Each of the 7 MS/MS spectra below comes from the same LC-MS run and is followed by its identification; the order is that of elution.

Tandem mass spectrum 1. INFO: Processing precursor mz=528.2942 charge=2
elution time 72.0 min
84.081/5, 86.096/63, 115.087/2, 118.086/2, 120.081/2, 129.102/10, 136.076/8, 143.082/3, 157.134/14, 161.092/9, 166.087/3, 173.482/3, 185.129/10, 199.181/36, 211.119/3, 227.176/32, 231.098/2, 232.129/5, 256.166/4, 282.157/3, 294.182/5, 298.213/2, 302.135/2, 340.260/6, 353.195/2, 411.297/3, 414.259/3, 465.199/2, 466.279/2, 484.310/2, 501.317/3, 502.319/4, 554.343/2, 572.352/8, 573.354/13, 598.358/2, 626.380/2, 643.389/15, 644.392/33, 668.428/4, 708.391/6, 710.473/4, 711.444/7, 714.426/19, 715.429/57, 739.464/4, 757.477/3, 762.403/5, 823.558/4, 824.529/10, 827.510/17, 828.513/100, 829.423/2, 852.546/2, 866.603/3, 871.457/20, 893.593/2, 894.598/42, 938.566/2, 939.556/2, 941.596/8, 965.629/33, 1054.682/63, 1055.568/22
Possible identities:
  ALYTEAIKF (very likely)
Cleavages seen: 4 of 8
Peaks accounted for:
84.081/5 (imm(K-NH3)), 86.096/63 (imm(L/I)), 115.087/2 (?), 118.086/2 (?), 120.081/2 (imm(F)), 129.102/10 (?), 136.076/8 (imm(Y)), 143.082/3 (?), 157.134/14 (a2+), 161.092/9 (?), 166.087/3 (y1+), 173.482/3 (?), 185.129/10 (b2+), 199.181/36 (?), 211.119/3 (?), 227.176/32 (?), 231.098/2 (?), 232.129/5 (?), 256.166/4 (?), 282.157/3 (?), 294.182/5 (y2+), 298.213/2 (?), 302.135/2 (?), 340.260/6 (?), 353.195/2 (?), 411.297/3 (?), 414.259/3 (?), 465.199/2 (?), 466.279/2 (?), 484.310/2 (?), 501.317/3 (?), 502.319/4 (?), 554.343/2 (?), 572.352/8 (?), 573.354/13 (?), 598.358/2 (?), 626.380/2 (?), 643.389/15 (?), 644.392/33 (?), 668.428/4 (?), 708.391/6 (y6+), 710.473/4 (?), 711.444/7 (?), 714.426/19 (?), 715.429/57 (?), 739.464/4 (?), 757.477/3 (?), 762.403/5 (b7+), 823.558/4 (?), 824.529/10 (?), 827.510/17 (?), 828.513/100 (?), 829.423/2 (?), 852.546/2 (?), 866.603/3 (?), 871.457/20 (y7+), 893.593/2 (?), 894.598/42 (?), 938.566/2 (?), 939.556/2 (?), 941.596/8 (?), 965.629/33 (?), 1054.682/63 (?), 1055.568/22 (?)
Probable co-eluting peptide: LLLAAARLAAA, 2+, precursor 527.34. Ions: 161.09: y2+, 227.18: b2+, 232.13: y3+, 340.26: b3+, 411.30: b4+, 501.32: y5+, 572.35: y6+, 643.39: y7+, 714.43: y8+, 827.51: y9+, 893.59: b9+

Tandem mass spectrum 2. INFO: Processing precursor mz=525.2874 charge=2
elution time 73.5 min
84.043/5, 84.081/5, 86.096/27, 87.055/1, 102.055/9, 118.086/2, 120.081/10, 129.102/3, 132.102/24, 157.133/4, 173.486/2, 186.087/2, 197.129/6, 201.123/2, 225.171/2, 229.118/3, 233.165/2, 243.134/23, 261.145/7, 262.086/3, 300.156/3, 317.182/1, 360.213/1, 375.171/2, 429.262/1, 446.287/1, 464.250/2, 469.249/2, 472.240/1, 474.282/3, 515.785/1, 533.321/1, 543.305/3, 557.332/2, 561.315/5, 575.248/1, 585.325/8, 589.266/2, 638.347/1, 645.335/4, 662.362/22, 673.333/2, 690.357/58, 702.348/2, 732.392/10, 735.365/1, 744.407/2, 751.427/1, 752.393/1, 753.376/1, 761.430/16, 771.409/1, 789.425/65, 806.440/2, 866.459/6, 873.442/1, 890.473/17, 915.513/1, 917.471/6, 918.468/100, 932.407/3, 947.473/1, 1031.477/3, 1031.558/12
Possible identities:
  RLGFSEVEL (near certain)
Cleavages seen: 5 of 8
Peaks accounted for:
84.043/5 (?), 84.081/5 (?), 86.096/27 (imm(L/I)), 87.055/1 (?), 102.055/9 (imm(E)), 118.086/2 (?), 120.081/10 (imm(F)), 129.102/3 (?), 132.102/24 (y1+), 157.133/4 (?), 173.486/2 (?), 186.087/2 (?), 197.129/6 (?), 201.123/2 (int EV-CO), 225.171/2 (?), 229.118/3 (int EV), 233.165/2 (?), 243.134/23 (y2-H2O+), 261.145/7 (y2+), 262.086/3 (?), 300.156/3 (?), 317.182/1 (?), 360.213/1 (y3+), 375.171/2 (?), 429.262/1 (?), 446.287/1 (a4+), 464.250/2 (?), 469.249/2 (?), 472.240/1 (?), 474.282/3 (b4+), 515.785/1 (?), 533.321/1 (a5+), 543.305/3 (b5-H2O+), 557.332/2 (?), 561.315/5 (b5+), 575.248/1 (?), 585.325/8 (?), 589.266/2 (?), 638.347/1 (?), 645.335/4 (?), 662.362/22 (a6+), 673.333/2 (b6-NH3+), 690.357/58 (b6+), 702.348/2 (?), 732.392/10 (?), 735.365/1 (?), 744.407/2 (?), 751.427/1 (?), 752.393/1 (?), 753.376/1 (?), 761.430/16 (a7+), 771.409/1 (b7-H2O+), 789.425/65 (b7+), 806.440/2 (?), 866.459/6 (?), 873.442/1 (?), 890.473/17 (a8+), 915.513/1 (?), 917.471/6 (?), 918.468/100 (b8+), 932.407/3 (?), 947.473/1 (?), 1031.477/3 (?), 1031.558/12 (?)
Probable co-eluting peptide: KVDEIFGQL, 2+, precursor 524.79. Ions: 317.18: y3+, 464.25: y4+, 472.24: b4+, 585.33: b5+, 732.39: b6+, 917.47: b8+

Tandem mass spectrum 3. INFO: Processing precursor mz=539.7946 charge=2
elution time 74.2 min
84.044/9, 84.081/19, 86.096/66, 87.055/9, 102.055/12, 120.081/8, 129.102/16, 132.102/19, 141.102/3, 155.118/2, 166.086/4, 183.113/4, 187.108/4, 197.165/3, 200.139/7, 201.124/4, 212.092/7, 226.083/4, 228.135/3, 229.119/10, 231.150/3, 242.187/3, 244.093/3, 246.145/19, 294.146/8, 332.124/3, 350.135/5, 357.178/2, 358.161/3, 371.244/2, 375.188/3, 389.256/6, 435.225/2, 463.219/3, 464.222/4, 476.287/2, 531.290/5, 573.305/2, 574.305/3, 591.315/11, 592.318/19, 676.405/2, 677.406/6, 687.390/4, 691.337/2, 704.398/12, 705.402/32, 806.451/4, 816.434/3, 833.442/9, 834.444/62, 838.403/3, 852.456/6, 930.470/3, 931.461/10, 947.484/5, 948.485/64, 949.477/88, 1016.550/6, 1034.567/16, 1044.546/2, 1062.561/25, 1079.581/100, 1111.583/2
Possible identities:
  KLFSDIENI (near certain)
Cleavages seen: 7 of 8
Peaks accounted for:
84.044/9 (imm(E-H2O)), 84.081/19 (imm(K-NH3)), 86.096/66 (imm(L/I)), 87.055/9 (imm(N)), 102.055/12 (imm(E)), 120.081/8 (imm(F)), 129.102/16 (?), 132.102/19 (y1+), 141.102/3 (?), 155.118/2 (?), 166.086/4 (?), 183.113/4 (?), 187.108/4 (?), 197.165/3 (?), 200.139/7 (?), 201.124/4 (?), 212.092/7 (?), 226.083/4 (?), 228.135/3 (y2-H2O+), 229.119/10 (y2-NH3+), 231.150/3 (?), 242.187/3 (b2+), 244.093/3 (?), 246.145/19 (y2+), 294.146/8 (?), 332.124/3 (int FSD-H2O), 350.135/5 (int FSD), 357.178/2 (y3-H2O+), 358.161/3 (y3-NH3+), 371.244/2 (b3-H2O+), 375.188/3 (y3+), 389.256/6 (b3+), 435.225/2 (?), 463.219/3 (int LFSD), 464.222/4 (?), 476.287/2 (b4+), 531.290/5 (?), 573.305/2 (b5-H2O+), 574.305/3 (?), 591.315/11 (b5+), 592.318/19 (?), 676.405/2 (a6+), 677.406/6 (?), 687.390/4 (?), 691.337/2 (?), 704.398/12 (b6+), 705.402/32 (?), 806.451/4 (?), 816.434/3 (?), 833.442/9 (b7+), 834.444/62 (?), 838.403/3 (?), 852.456/6 (?), 930.470/3 (?), 931.461/10 (?), 947.484/5 (b8+), 948.485/64 (?), 949.477/88 (?), 1016.550/6 (?), 1034.567/16 (?), 1044.546/2 (?), 1062.561/25 (?), 1079.581/100 (?), 1111.583/2 (?)

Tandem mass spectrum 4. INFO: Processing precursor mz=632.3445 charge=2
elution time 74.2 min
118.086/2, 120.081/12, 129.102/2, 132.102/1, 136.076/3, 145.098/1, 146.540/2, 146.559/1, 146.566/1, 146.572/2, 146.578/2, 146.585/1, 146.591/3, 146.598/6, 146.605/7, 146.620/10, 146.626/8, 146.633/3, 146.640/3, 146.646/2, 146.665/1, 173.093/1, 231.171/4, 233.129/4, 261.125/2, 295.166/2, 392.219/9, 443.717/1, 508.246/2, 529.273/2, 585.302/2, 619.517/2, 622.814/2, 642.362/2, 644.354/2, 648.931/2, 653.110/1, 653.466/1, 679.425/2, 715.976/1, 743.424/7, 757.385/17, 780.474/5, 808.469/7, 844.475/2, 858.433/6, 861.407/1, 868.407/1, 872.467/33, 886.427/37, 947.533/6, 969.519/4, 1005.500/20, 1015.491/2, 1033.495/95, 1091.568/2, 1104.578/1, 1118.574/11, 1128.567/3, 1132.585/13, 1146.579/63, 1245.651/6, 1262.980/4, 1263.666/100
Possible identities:
  NM[Oxidation]LRIVEPYI (very likely)
Cleavages seen: 5 of 9
Peaks accounted for:
118.086/2 (?), 120.081/12 (?), 129.102/2 (?), 132.102/1 (y1+), 136.076/3 (imm(Y)), 145.098/1 (?), 146.540/2 (?), 146.559/1 (?), 146.566/1 (?), 146.572/2 (?), 146.578/2 (?), 146.585/1 (?), 146.591/3 (?), 146.598/6 (?), 146.605/7 (?), 146.620/10 (?), 146.626/8 (?), 146.633/3 (?), 146.640/3 (?), 146.646/2 (?), 146.665/1 (?), 173.093/1 (?), 231.171/4 (?), 233.129/4 (?), 261.125/2 (?), 295.166/2 (y2+), 392.219/9 (y3+), 443.717/1 (?), 508.246/2 (?), 529.273/2 (?), 585.302/2 (?), 619.517/2 (?), 622.814/2 (?), 642.362/2 (?), 644.354/2 (b5+), 648.931/2 (?), 653.110/1 (?), 653.466/1 (?), 679.425/2 (b6-CH4SO+), 715.976/1 (?), 743.424/7 (b6+), 757.385/17 (?), 780.474/5 (?), 808.469/7 (b7-CH4SO+), 844.475/2 (a7+), 858.433/6 (?), 861.407/1 (?), 868.407/1 (?), 872.467/33 (b7+), 886.427/37 (?), 947.533/6 (?), 969.519/4 (b8+), 1005.500/20 (?), 1015.491/2 (?), 1033.495/95 (?), 1091.568/2 (?), 1104.578/1 (?), 1118.574/11 (?), 1128.567/3 (?), 1132.585/13 (b9+), 1146.579/63 (?), 1245.651/6 (?), 1262.980/4 (?), 1263.666/100 (?)

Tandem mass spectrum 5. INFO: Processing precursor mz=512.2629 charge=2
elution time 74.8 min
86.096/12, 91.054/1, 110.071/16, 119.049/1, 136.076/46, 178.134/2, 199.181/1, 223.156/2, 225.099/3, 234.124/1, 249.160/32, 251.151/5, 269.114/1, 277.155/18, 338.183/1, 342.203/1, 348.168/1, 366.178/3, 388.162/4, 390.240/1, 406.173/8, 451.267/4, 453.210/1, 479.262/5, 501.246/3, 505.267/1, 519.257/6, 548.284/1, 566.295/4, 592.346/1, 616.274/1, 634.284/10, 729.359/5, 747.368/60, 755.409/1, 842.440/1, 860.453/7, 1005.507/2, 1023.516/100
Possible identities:
  YLLDLHSY (near certain)
Cleavages seen: 7 of 7
Peaks accounted for:
86.096/12 (imm(L/I)), 91.054/1 (?), 110.071/16 (imm(H)), 119.049/1 (?), 136.076/46 (imm(Y)), 178.134/2 (?), 199.181/1 (?), 223.156/2 (int LH-CO), 225.099/3 (int HS), 234.124/1 (?), 249.160/32 (a2+), 251.151/5 (int LH), 269.114/1 (y2+), 277.155/18 (b2+), 338.183/1 (int LHS), 342.203/1 (int LLD), 348.168/1 (?), 366.178/3 (int DLH), 388.162/4 (y3-H2O+), 390.240/1 (b3+), 406.173/8 (y3+), 451.267/4 (?), 453.210/1 (int DLHS), 479.262/5 (int LDLH), 501.246/3 (y4-H2O+), 505.267/1 (b4+), 519.257/6 (y4+), 548.284/1 (?), 566.295/4 (?), 592.346/1 (?), 616.274/1 (y5-H2O+), 634.284/10 (y5+), 729.359/5 (y6-H2O+), 747.368/60 (y6+), 755.409/1 (b6+), 842.440/1 (b7+), 860.453/7 (y7+), 1005.507/2 (?), 1023.516/100 (parent+)

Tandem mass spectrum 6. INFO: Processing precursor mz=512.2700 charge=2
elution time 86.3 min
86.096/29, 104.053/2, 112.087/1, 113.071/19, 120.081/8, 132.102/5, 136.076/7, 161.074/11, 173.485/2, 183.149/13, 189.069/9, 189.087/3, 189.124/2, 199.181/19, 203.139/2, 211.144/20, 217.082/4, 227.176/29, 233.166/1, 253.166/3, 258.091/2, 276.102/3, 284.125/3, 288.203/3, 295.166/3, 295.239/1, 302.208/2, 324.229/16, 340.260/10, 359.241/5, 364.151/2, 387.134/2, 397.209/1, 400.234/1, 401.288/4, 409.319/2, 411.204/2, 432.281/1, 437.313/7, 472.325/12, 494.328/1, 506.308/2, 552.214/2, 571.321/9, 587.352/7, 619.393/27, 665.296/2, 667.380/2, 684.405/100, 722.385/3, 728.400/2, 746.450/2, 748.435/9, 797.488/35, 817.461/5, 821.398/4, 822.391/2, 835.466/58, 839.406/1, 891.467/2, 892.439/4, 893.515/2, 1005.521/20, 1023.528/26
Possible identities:
  GMSEFLRAL (near certain)
Cleavages seen: 7 of 8
Peaks accounted for:
86.096/29 (imm(L/I)), 104.053/2 (imm(M)), 112.087/1 (imm(R-NH3)), 113.071/19 (?), 120.081/8 (imm(F)), 132.102/5 (y1+), 136.076/7 (?), 161.074/11 (a2+), 173.485/2 (?), 183.149/13 (?), 189.069/9 (b2+), 189.087/3 (?), 189.124/2 (?), 199.181/19 (?), 203.139/2 (y2+), 211.144/20 (?), 217.082/4 (?), 227.176/29 (?), 233.166/1 (?), 253.166/3 (?), 258.091/2 (b3-H2O+), 276.102/3 (b3+), 284.125/3 (?), 288.203/3 (?), 295.166/3 (?), 295.239/1 (?), 302.208/2 (?), 324.229/16 (?), 340.260/10 (?), 359.241/5 (y3+), 364.151/2 (int SEF), 387.134/2 (b4-H2O+), 397.209/1 (?), 400.234/1 (?), 401.288/4 (?), 409.319/2 (?), 411.204/2 (b7++), 432.281/1 (?), 437.313/7 (?), 472.325/12 (y4+), 494.328/1 (?), 506.308/2 (?), 552.214/2 (b5+), 571.321/9 (?), 587.352/7 (?), 619.393/27 (y5+), 665.296/2 (b6+), 667.380/2 (?), 684.405/100 (?), 722.385/3 (?), 728.400/2 (?), 746.450/2 (?), 748.435/9 (y6+), 797.488/35 (?), 817.461/5 (y7-H2O+), 821.398/4 (b7+), 822.391/2 (?), 835.466/58 (y7+), 839.406/1 (?), 891.467/2 (?), 892.439/4 (b8+), 893.515/2 (?), 1005.521/20 (?), 1023.528/26 (parent+)

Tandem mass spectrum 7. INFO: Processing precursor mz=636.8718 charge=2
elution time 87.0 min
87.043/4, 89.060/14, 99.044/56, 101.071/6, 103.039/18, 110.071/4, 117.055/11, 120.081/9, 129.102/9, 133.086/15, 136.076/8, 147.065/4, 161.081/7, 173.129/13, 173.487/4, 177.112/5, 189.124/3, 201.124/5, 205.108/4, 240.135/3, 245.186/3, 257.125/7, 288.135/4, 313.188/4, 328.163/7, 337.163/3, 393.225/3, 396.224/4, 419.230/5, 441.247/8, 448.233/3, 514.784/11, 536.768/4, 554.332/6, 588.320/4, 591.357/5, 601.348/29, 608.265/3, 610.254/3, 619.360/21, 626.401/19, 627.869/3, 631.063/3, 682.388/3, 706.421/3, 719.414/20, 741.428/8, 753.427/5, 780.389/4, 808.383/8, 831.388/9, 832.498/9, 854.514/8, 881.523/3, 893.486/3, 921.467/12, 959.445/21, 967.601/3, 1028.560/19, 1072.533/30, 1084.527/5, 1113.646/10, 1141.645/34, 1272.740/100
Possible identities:
  GAQALLGAAKM[Oxidation]LL (near certain)
Cleavages seen: 9 of 12
Peaks accounted for:
87.043/4 (?), 89.060/14 (?), 99.044/56 (?), 101.071/6 (a2+), 103.039/18 (?), 110.071/4 (?), 117.055/11 (?), 120.081/9 (?), 129.102/9 (?), 133.086/15 (?), 136.076/8 (?), 147.065/4 (?), 161.081/7 (?), 173.129/13 (?), 173.487/4 (?), 177.112/5 (?), 189.124/3 (?), 201.124/5 (?), 205.108/4 (?), 240.135/3 (?), 245.186/3 (y2+), 257.125/7 (b3+), 288.135/4 (?), 313.188/4 (int QAL), 328.163/7 (b4+), 337.163/3 (?), 393.225/3 (?), 396.224/4 (?), 419.230/5 (?), 441.247/8 (b5+), 448.233/3 (?), 514.784/11 (b11++), 536.768/4 (?), 554.332/6 (b6+), 588.320/4 (?), 591.357/5 (y5+), 601.348/29 (?), 608.265/3 (?), 610.254/3 (?), 619.360/21 (?), 626.401/19 (?), 627.869/3 (parent-H2O++), 631.063/3 (?), 682.388/3 (b8+), 706.421/3 (?), 719.414/20 (y7+), 741.428/8 (?), 753.427/5 (b9+), 780.389/4 (?), 808.383/8 (?), 831.388/9 (?), 832.498/9 (y8+), 854.514/8 (?), 881.523/3 (b10+), 893.486/3 (?), 921.467/12 (?), 959.445/21 (?), 967.601/3 (?), 1028.560/19 (b11+), 1072.533/30 (?), 1084.527/5 (?), 1113.646/10 (a12+), 1141.645/34 (b12+), 1272.740/100 (parent+)

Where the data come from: This one is from Homo sapiens. Experimental condition: run type: fraction series; strain: SK-N-MC expressing HLA-A*02:01; material: cells; health: Ewing sarcoma; treatment: untreated; extract: HLA class I peptides (bb7.2 immunoprecipitation); fraction: 6. Protease treatment was omitted before the peptides were measured. Acquisition instrument: Orbitrap Fusion.